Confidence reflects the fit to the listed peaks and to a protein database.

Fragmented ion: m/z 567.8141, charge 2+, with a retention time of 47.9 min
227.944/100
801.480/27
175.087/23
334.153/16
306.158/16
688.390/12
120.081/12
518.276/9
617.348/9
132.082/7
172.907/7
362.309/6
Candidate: FWLAVEELK (confidence 99%)
PTMs: none
Share of listed intensity explained: 41%
Order not fixed by the main ion series: F1-W2, E6-K9
Peaks accounted for: 801.480 y7 | 334.153 b2 | 306.158 a2 | 688.390 y6 | 120.081 imm(F) | 518.276 b4 | 617.348 b5

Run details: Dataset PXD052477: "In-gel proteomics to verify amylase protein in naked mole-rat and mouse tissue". The study covers Mus musculus and Heterocephalus glaber. Experimental condition: extract: in-gel tryptic digest. The proteins were cleaved with trypsin. MS/MS on Orbitrap Exploris 480, fragmentation by HCD.